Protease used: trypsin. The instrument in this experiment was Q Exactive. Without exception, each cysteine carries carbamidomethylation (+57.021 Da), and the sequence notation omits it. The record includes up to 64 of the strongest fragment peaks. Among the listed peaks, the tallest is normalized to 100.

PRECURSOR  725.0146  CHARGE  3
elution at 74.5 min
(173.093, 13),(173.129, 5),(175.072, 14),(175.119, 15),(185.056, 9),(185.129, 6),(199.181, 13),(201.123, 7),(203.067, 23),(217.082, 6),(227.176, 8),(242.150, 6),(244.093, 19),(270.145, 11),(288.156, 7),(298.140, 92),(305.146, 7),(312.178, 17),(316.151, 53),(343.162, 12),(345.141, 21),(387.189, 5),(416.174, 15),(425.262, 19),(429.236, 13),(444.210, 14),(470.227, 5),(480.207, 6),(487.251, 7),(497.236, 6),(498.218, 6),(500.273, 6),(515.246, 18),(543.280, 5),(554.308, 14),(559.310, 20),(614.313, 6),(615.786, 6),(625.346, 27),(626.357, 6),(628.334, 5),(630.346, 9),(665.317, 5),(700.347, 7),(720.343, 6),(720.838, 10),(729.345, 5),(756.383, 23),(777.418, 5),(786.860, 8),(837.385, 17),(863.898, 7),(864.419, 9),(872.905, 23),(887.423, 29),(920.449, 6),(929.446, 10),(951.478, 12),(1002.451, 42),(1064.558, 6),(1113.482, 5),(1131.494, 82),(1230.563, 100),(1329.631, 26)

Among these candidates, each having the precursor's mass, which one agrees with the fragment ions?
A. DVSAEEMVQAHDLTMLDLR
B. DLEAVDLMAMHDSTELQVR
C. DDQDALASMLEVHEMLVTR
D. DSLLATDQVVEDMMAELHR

Best fit: D
Looking at matched b and y ions, we get 1 for A, 4 for B, 1 for C and 22 for D.

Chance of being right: 0.99
Fragment matches: 175.119 is y1, 312.178 is y2, 425.262 is y3, 554.308 is y4, 625.346 is y5, 756.383 is y6, 887.423 is y7, 1002.451 is y8, 1131.494 is y9, 1230.563 is y10, 615.786 is y10^2, 1329.631 is y11, 665.317 is y11^2, 729.345 is y12^2, 786.860 is y13^2, 837.385 is y14^2, 872.905 is y15^2, 929.446 is y16^2, 203.067 is b2, 316.151 is b3, 429.236 is b4, 500.273 is b5, 1113.482 is y9-18, 720.343 is y12-18^2, 720.838 is y12-17^2, 863.898 is y15-18^2, 920.449 is y16-18^2, 185.056 is b2-18, 298.140 is b3-18, 175.072 is a2, 288.156 is a3, 173.093 is int. AT, 173.129 is int. SL-28, 185.129 is int. LA, 199.181 is int. LL-28, 201.123 is int. SL, 217.082 is int. TD, 227.176 is int. LL, 244.093 is int. DQ, 343.162 is int. DQV, 345.141 is int. TDQ, 416.174 is int. ATDQ, 444.210 is int. TDQV, 626.357 is y5 13C